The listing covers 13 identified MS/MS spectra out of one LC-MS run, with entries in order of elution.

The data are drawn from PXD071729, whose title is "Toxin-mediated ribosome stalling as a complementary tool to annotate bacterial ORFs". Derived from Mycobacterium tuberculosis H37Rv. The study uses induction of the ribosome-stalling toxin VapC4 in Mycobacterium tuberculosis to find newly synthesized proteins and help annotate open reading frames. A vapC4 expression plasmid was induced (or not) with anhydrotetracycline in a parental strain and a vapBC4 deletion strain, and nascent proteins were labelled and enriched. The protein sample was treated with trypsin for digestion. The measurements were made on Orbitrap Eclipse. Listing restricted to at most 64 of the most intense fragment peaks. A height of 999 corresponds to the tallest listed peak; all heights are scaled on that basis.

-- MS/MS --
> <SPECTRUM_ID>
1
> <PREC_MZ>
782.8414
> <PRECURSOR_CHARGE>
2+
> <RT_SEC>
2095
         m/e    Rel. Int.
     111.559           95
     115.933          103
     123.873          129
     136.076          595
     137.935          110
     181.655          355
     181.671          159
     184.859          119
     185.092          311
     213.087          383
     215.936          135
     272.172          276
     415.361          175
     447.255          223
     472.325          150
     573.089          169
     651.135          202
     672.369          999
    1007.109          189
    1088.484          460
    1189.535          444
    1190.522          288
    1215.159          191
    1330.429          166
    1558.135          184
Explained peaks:
m/z 447.255: y4
m/z 672.369: y6 +PQ
m/z 1088.484: y10
m/z 1189.535: y11 +T
m/z 213.087: b2 +DP
m/z 185.092: a2
m/z 136.076: immonium Y
Ranking:
  DPYTGDEDPQTAQK, 0.90
Precursor mass error: -0.4 ppm; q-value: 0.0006

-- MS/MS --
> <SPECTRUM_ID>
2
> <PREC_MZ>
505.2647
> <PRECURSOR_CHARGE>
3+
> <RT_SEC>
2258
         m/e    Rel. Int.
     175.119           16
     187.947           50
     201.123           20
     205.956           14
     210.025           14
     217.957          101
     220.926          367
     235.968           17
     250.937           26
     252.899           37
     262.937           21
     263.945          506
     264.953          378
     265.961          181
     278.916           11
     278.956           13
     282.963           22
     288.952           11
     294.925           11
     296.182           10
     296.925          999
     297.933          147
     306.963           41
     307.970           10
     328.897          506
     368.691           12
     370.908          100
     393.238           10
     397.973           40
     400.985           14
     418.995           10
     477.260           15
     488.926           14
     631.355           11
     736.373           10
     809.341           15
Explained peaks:
m/z 175.119: y1 +R
m/z 631.355: y5
m/z 393.238: b3 +VRH
m/z 736.373: b6 +IDD
m/z 368.691: b6++
Ranking:
  VRHIDDFNDKVR, 0.90
Precursor mass error: -4.9 ppm; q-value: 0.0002

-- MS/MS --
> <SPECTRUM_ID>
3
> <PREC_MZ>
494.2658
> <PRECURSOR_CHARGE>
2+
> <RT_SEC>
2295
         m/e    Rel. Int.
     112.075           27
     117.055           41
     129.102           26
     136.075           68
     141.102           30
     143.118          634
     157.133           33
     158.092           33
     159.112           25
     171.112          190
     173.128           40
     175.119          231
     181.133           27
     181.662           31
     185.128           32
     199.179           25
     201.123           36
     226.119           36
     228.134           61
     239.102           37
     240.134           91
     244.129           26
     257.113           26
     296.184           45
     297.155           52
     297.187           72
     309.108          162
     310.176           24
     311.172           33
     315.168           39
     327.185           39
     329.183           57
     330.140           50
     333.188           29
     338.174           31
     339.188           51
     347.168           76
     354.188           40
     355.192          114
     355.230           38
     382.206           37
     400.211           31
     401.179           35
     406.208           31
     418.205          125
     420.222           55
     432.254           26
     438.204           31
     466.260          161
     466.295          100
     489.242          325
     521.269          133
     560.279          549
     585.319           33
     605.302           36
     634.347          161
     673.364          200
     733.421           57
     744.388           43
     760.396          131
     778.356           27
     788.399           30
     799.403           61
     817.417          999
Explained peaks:
m/z 175.119: y1 +R
m/z 347.168: y3 +GD
m/z 418.205: y4 +A
m/z 489.242: y5 +A
m/z 560.279: y6 +A
m/z 673.364: y7 +L
m/z 760.396: y8 +S
m/z 817.417: y9 +G
m/z 171.112: b2 +AV
m/z 228.134: b3 +G
m/z 315.168: b4 +S
m/z 158.092: y1-NH3
m/z 330.140: y3-NH3
m/z 401.179: y4-NH3
m/z 799.403: y9-H2O
m/z 400.211: y9-H2O++
m/z 297.155: b4-H2O
m/z 143.118: a2
m/z 157.133: internal LA-CO
m/z 173.128: internal SL-CO
m/z 185.128: internal LA
m/z 201.123: internal SL
m/z 226.119: internal VGS-H2O
m/z 244.129: internal VGS
m/z 329.183: internal GSLA
Ranking:
  AVGSLAAAGDR, 0.99
Precursor mass error: +2.6 ppm; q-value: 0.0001

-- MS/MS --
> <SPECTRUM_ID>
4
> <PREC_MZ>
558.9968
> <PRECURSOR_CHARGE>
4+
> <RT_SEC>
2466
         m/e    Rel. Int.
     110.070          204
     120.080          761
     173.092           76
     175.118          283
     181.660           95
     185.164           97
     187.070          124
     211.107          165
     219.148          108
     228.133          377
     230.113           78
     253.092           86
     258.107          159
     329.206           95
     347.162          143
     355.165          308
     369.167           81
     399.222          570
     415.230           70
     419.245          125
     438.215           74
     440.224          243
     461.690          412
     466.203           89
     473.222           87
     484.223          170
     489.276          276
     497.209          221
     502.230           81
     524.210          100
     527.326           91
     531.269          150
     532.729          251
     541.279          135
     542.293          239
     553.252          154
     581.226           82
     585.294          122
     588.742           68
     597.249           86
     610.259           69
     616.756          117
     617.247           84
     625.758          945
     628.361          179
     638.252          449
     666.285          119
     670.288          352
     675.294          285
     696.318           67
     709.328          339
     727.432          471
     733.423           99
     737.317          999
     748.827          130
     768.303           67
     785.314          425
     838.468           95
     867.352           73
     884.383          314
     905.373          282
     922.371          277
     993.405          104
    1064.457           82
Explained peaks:
m/z 175.118: y1 +R
m/z 347.162: y3 +GD
m/z 484.223: y4 +H
m/z 670.288: y6 +GE
m/z 785.314: y7 +D
m/z 922.371: y8 +H
m/z 461.690: y8++
m/z 993.405: y9 +A
m/z 497.209: y9++
m/z 1064.457: y10 +A
m/z 532.729: y10++
m/z 597.249: y11++ +E
m/z 625.758: y12++ +G
m/z 675.294: y13++ +V
m/z 748.827: y14++ +F
m/z 524.210: b5
m/z 638.252: b6 +N
m/z 737.317: b7 +V
m/z 369.167: b7++
m/z 884.383: b8 +F
m/z 588.742: y11-NH3++
m/z 616.756: y12-H2O++
m/z 617.247: y12-NH3++
m/z 666.285: y13-H2O++
m/z 867.352: b8-NH3
m/z 610.259: a6
m/z 709.328: a7
m/z 187.070: internal GE
m/z 253.092: internal HD
m/z 258.107: internal GEA
m/z 466.203: internal HDNV
m/z 110.070: immonium H
m/z 120.080: immonium F
Ranking:
  AAEHDNVFVGEAAHDGEHGDR, 0.99
Precursor mass error: +0.0 ppm; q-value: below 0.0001

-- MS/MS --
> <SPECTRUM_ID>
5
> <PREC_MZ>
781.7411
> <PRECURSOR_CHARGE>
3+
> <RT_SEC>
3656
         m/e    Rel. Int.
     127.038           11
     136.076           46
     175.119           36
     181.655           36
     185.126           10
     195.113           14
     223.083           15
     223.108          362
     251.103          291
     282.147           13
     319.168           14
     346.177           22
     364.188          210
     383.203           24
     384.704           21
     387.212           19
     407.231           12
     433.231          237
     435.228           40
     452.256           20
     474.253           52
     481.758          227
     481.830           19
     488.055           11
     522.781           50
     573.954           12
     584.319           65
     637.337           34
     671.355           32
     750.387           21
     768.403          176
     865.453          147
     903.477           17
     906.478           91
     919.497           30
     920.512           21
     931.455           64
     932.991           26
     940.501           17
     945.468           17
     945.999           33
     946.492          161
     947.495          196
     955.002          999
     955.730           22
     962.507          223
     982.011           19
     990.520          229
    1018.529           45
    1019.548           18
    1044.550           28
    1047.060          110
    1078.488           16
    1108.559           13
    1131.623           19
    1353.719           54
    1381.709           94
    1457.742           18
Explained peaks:
m/z 175.119: y1 +R
m/z 584.319: y5
m/z 671.355: y6 +S
m/z 768.403: y7 +P
m/z 384.704: y7++
m/z 865.453: y8 +P
m/z 433.231: y8++
m/z 962.507: y9 +P
m/z 481.758: y9++
m/z 1457.742: y14
m/z 906.478: y17++ +PTR
m/z 955.002: y18++ +P
m/z 990.520: y19++ +A
m/z 1047.060: y20++ +L
m/z 251.103: b2 +SY
m/z 364.188: b3 +L
m/z 435.228: b4 +A
m/z 1381.709: b13
m/z 383.203: y3-NH3
m/z 750.387: y7-H2O
m/z 945.999: y18-H2O++
m/z 946.492: y18-NH3++
m/z 982.011: y19-NH3++
m/z 346.177: b3-H2O
m/z 223.108: a2
m/z 407.231: a4
m/z 1353.719: a13
m/z 195.113: internal PP
m/z 282.147: internal PPS
m/z 136.076: immonium Y
Ranking:
  SYLAPPTRPAPTEPPPSPSPQR, 0.99
Precursor mass error: -0.2 ppm; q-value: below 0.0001

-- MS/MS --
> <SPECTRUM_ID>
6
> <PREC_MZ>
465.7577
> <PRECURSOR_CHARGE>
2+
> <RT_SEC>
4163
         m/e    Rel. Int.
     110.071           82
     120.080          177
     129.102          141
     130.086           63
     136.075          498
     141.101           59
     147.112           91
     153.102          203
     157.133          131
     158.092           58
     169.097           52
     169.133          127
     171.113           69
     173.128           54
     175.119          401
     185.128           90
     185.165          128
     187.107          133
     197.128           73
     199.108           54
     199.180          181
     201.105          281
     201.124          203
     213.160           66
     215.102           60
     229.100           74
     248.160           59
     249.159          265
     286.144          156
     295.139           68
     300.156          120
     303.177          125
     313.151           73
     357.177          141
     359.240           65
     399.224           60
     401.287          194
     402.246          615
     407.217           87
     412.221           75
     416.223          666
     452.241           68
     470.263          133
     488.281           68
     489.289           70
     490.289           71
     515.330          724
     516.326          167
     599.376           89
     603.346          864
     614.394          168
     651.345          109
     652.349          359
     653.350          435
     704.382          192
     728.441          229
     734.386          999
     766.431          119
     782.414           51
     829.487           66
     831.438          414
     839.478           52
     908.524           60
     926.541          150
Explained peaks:
m/z 175.119: y1 +R
m/z 401.287: y3 +LI
m/z 603.346: y5 +SD
m/z 734.386: y6 +M
m/z 831.438: y7 +P
m/z 416.223: y7++
m/z 197.128: b2 +VP
m/z 158.092: y1-NH3
m/z 407.217: y7-H2O++
m/z 169.133: a2
Ranking:
  VPMSDLIR, 0.99
Precursor mass error: +0.4 ppm; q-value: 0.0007
Another precursor seems to contribute: IADVAPTNVIVQR/3 at m/z 465.94, with b2 185.128, b3 300.156, y2 303.177, b4 399.224, y3 402.246, b5 470.263, y4 515.330, y5 614.394, y6 728.441, y7 829.487, y8 926.541

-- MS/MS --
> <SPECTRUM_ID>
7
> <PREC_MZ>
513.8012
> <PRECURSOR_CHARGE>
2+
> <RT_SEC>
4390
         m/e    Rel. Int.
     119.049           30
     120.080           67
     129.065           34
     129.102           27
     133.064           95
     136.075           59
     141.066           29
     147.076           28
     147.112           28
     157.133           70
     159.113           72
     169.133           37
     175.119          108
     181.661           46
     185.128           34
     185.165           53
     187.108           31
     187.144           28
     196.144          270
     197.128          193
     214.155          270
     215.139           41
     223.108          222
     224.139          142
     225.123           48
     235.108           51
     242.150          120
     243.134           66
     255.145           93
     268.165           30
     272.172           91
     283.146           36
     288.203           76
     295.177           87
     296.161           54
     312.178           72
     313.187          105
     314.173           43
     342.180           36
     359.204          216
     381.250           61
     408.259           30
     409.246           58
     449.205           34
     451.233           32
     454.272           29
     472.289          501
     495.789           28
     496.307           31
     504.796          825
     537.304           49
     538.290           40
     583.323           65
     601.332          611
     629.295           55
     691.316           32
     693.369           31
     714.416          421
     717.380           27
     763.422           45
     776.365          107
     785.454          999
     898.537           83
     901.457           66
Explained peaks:
m/z 175.119: y1 +R
m/z 272.172: y2 +P
m/z 359.204: y3 +S
m/z 472.289: y4 +L
m/z 601.332: y5 +E
m/z 714.416: y6 +L
m/z 785.454: y7 +A
m/z 898.537: y8 +L
m/z 242.150: b2 +QL
m/z 313.187: b3 +A
m/z 255.145: y2-NH3
m/z 342.180: y3-NH3
m/z 454.272: y4-H2O
m/z 583.323: y5-H2O
m/z 224.139: b2-H2O
m/z 225.123: b2-NH3
m/z 295.177: b3-H2O
m/z 296.161: b3-NH3
m/z 408.259: b4-H2O
m/z 409.246: b4-NH3
m/z 537.304: b5-H2O
m/z 538.290: b5-NH3
m/z 214.155: a2
m/z 504.796: prec-H2O++
m/z 157.133: internal LA-CO
m/z 185.128: internal LA
m/z 215.139: internal LE-CO
m/z 243.134: internal LE
m/z 314.173: internal ALE
Ranking:
  QLALELSPR, 0.99
Precursor mass error: +0.9 ppm; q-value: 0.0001

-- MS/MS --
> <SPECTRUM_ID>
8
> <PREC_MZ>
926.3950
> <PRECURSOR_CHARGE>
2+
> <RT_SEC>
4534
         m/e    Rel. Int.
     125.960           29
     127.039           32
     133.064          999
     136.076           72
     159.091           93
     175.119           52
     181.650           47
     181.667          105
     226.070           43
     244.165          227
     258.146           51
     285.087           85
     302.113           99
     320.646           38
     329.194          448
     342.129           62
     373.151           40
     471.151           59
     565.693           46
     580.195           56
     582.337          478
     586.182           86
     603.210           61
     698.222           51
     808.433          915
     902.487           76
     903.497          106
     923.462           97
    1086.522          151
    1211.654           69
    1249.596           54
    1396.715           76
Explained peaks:
m/z 175.119: y1 +R
m/z 329.194: y3 +PG
m/z 582.337: y6 +PGV
m/z 808.433: y8 +PE
m/z 923.462: y9 +D
m/z 1086.522: y10 +Y
m/z 1249.596: y11 +Y
m/z 302.113: b2 +WD
m/z 373.151: b3 +A
m/z 603.210: b5 +DD
m/z 342.129: internal DPE
m/z 136.076: immonium Y
m/z 159.091: immonium W
Ranking:
  WDADDYYDPEPGVPGR, 0.99
Precursor mass error: +0.4 ppm; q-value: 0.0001

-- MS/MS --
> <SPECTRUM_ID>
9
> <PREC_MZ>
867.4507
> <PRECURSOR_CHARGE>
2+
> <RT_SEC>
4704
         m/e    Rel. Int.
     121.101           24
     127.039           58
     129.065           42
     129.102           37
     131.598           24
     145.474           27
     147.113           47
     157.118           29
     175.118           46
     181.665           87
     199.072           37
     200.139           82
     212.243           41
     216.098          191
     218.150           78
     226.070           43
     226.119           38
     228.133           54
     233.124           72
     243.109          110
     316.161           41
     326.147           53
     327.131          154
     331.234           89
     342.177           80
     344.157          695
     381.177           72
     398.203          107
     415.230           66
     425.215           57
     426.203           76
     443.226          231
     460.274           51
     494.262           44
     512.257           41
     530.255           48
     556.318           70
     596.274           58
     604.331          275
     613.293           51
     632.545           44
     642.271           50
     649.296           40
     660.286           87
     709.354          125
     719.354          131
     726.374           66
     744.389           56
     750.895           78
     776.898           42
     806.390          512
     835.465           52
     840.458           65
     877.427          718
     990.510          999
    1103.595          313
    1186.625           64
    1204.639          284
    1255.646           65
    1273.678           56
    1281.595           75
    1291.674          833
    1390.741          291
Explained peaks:
m/z 147.113: y1 +K
m/z 218.150: y2 +A
m/z 331.234: y3 +I
m/z 460.274: y4 +E
m/z 604.331: y6 +GS
m/z 719.354: y7 +D
m/z 806.390: y8 +S
m/z 877.427: y9 +A
m/z 990.510: y10 +L
m/z 1103.595: y11 +I
m/z 1204.639: y12 +T
m/z 1291.674: y13 +S
m/z 1390.741: y14 +V
m/z 216.098: b2 +TN
m/z 344.157: b3 +Q
m/z 443.226: b4 +V
m/z 530.255: b5 +S
m/z 744.389: b7 +TI
m/z 129.102: y1-H2O
m/z 200.139: y2-H2O
m/z 1186.625: y12-H2O
m/z 750.895: y15-H2O++
m/z 199.072: b2-NH3
m/z 326.147: b3-H2O
m/z 327.131: b3-NH3
m/z 425.215: b4-H2O
m/z 426.203: b4-NH3
m/z 613.293: b6-H2O
m/z 726.374: b7-H2O
m/z 316.161: a3
m/z 415.230: a4
m/z 228.133: internal QV
m/z 243.109: internal NQ
m/z 342.177: internal NQV
Ranking:
  TNQVSTILASDGSEIAK, 0.99
Precursor mass error: +1.5 ppm; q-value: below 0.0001

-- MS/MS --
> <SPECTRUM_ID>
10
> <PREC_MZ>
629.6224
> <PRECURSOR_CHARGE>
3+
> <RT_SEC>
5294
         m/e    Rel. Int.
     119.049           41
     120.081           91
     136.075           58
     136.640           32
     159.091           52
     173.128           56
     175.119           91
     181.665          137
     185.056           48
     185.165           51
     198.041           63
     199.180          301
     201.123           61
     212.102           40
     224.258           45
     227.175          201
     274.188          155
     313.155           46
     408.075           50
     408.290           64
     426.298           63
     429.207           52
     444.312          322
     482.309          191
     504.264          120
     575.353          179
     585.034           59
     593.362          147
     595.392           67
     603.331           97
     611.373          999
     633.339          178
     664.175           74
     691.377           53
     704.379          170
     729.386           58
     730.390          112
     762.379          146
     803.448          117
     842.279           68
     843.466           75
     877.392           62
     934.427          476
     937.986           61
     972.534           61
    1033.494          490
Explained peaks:
m/z 175.119: y1 +R
m/z 504.264: y4 +TPM
m/z 603.331: y5 +V
m/z 704.379: y6 +T
m/z 803.448: y7 +V
m/z 120.081: immonium F
Ranking:
  M[Oxidation]STFDEDEIVTVTPMR, 0.90
Precursor mass error: +0.8 ppm; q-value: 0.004
Another precursor seems to contribute: LLVGDEPFDVR/2 at m/z 630.34, with b2 227.175, y2 274.188, y5 633.339, y6 762.379, y8 934.427, y9 1033.494

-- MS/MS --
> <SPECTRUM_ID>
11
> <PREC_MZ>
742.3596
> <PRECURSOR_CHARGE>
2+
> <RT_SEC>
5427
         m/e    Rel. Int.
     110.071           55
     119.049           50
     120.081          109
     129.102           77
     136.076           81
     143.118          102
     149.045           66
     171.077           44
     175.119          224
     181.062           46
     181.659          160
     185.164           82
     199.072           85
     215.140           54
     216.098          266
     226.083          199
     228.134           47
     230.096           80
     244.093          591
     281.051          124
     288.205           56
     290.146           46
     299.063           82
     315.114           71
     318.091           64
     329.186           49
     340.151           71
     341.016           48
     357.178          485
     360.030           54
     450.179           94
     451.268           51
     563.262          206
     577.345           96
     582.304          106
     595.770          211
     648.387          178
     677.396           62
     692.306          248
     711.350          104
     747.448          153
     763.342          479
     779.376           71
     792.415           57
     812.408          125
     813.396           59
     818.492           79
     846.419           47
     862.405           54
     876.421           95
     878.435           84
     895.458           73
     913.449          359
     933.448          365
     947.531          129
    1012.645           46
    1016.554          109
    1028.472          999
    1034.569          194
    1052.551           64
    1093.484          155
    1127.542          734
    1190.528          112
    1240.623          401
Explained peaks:
m/z 175.119: y1 +R
m/z 288.205: y2 +L
m/z 451.268: y3 +Y
m/z 582.304: y4 +M
m/z 711.350: y5 +E
m/z 913.449: y7 +TT
m/z 1028.472: y8 +D
m/z 1127.542: y9 +V
m/z 1240.623: y10 +L
m/z 244.093: b2 +NE
m/z 357.178: b3 +L
m/z 226.083: b2-H2O
m/z 340.151: b3-NH3
m/z 216.098: a2
m/z 329.186: a3
m/z 136.076: immonium Y
Ranking:
  NELVDTTEMYLR, 0.99
Precursor mass error: +1.5 ppm; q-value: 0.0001

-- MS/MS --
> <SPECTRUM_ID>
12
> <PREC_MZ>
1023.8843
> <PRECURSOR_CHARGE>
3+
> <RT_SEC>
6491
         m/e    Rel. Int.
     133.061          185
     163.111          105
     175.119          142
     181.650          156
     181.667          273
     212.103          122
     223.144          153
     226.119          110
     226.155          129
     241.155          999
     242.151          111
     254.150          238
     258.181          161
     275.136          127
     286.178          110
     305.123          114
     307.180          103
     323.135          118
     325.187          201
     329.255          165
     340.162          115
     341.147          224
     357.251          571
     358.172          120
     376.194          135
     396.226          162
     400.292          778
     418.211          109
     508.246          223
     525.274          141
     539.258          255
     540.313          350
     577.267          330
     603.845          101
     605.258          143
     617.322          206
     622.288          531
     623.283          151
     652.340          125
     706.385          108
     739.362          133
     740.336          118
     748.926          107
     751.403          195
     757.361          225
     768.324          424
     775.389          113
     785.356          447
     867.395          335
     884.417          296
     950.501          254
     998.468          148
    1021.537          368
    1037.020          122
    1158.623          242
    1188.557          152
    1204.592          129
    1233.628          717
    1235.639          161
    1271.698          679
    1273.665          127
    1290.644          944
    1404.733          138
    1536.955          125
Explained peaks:
m/z 175.119: y1 +R
m/z 376.194: y3 +SN
m/z 539.258: y4 +Y
m/z 652.340: y5 +I
m/z 751.403: y6 +V
m/z 950.501: y8 +AQ
m/z 1021.537: y9 +A
m/z 1233.628: y11 +PD
m/z 617.322: y11++
m/z 1290.644: y12 +G
m/z 242.151: b5++
m/z 1158.623: b12
m/z 1271.698: b13 +L
m/z 1235.639: y25-H2O++
m/z 254.150: internal GPV
m/z 325.187: internal PGVA
m/z 341.147: internal GPDA
m/z 396.226: internal PGVAA
Ranking:
  TKGPVVFGDSAVLPGVAALGPDAAQVIYSNR, 0.90
Precursor mass error: +0.5 ppm; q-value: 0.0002

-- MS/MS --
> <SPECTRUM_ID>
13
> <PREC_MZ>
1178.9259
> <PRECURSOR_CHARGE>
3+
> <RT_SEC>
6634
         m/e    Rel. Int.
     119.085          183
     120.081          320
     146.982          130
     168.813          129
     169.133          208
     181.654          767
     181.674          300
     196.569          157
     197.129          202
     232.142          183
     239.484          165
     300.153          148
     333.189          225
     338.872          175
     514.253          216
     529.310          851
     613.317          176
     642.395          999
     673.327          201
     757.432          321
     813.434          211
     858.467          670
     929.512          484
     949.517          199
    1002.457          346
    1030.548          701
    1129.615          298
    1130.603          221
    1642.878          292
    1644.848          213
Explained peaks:
m/z 232.142: y2 +GR
m/z 333.189: y3 +T
m/z 529.310: y5 +PV
m/z 642.395: y6 +L
m/z 757.432: y7 +D
m/z 858.467: y8 +T
m/z 929.512: y9 +A
m/z 1030.548: y10 +T
m/z 1129.615: y11 +V
m/z 1642.878: y16
m/z 673.327: b7
m/z 1002.457: b10 +SQN
m/z 813.434: y16-NH3++
m/z 169.133: internal PV-CO
m/z 197.129: internal PV
m/z 514.253: internal PVSTE
m/z 120.081: immonium F
Ranking:
  TTAQAAESQNPYLEGFLAPVSTEVTATDLPVTGR, 0.90
Precursor mass error: +0.9 ppm; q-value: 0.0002